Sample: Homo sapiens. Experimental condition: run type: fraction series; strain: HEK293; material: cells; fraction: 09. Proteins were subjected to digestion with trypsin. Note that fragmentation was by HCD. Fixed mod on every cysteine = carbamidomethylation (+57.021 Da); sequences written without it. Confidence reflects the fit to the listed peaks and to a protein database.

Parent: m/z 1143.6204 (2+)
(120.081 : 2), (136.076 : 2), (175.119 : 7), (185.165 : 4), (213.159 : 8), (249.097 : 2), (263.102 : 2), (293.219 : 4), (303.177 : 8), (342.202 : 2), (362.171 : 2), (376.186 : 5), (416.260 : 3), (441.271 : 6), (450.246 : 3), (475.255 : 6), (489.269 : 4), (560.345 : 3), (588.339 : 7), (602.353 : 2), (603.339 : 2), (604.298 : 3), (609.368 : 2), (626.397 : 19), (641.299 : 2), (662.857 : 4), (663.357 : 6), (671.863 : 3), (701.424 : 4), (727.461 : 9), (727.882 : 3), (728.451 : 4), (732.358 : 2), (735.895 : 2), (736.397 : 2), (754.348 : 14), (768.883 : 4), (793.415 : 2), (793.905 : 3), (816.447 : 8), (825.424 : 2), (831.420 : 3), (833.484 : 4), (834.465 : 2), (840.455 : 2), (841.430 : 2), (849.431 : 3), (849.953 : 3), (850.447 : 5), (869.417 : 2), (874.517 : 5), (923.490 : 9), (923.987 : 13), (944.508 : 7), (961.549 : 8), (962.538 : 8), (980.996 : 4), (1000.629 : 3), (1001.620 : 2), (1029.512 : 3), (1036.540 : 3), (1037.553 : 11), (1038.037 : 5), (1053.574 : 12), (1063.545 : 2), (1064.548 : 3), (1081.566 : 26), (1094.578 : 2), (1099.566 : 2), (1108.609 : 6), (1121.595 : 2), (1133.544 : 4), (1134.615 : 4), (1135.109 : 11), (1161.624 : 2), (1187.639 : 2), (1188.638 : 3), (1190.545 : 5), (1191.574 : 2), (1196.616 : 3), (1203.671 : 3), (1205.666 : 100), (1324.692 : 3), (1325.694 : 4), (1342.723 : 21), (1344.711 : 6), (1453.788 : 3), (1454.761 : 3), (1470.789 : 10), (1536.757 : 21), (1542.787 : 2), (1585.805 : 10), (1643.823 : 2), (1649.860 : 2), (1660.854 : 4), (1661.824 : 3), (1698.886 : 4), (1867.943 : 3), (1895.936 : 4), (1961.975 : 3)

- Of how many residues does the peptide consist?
  It has 19 residues.

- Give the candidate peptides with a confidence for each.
  VLLDFLDQHPFSFTPLIQR - near certain, 99%

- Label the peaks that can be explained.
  {"immonium F": 120.08, "y(1)+": 175.12, "a(2)+": 185.17, "b(2)+": 213.16, "DF internal": 263.10, "y(2)+": 303.18, "LLD internal": 342.20, "LDF internal": 376.19, "y(3)+": 416.26, "b(4)+": 441.27, "LLDF internal": 489.27, "a(5)+": 560.35, "b(5)+": 588.34, "y(10)++": 603.34, "y(5)-NH3+": 609.37, "y(5)+": 626.40, "y(11)-H2O++": 662.86, "b(11)++": 663.36, "y(11)++": 671.86, "b(6)+": 701.42, "y(12)++": 735.90, "y(12)++ isotope": 736.40, "y(13)++": 793.42, "b(7)+": 816.45, "y(14)-NH3++": 841.43, "y(14)++": 849.95, "y(14)++ isotope": 850.45, "y(7)+": 874.52, "y(15)++": 923.49, "y(15)++ isotope": 923.99, "b(8)+": 944.51, "y(8)+": 961.55, "y(16)++": 981.00, "y(17)++": 1037.55, "a(9)+": 1053.57, "b(9)-H2O+": 1063.55, "b(9)-NH3+": 1064.55, "b(9)+": 1081.57, "y(9)+": 1108.61, "precursor-H2O++": 1134.62, "precursor-NH3++": 1135.11, "y(10)-H2O+": 1187.64, "y(10)-NH3+": 1188.64, "y(10)+": 1205.67, "y(11)-H2O+": 1324.69, "b(11)+": 1325.69, "y(11)+": 1342.72, "y(12)+": 1470.79, "b(13)-NH3+": 1542.79, "y(13)+": 1585.81, "b(14)-NH3+": 1643.82, "b(14)+": 1660.85, "y(14)+": 1698.89}

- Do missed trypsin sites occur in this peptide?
  Missed cleavages: none.

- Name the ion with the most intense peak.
  The m/z 1205.666 peak is y(10)+, meaning the last 10 residues (PFSFTPLIQR), charge 1+.

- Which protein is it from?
  Importin-11 (IPO11, Q9UI26), residues 276 to 294.

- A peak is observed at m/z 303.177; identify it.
  m/z 303.177 is assigned as y(2)+, that is, the last 2 residues (QR), charge 1+.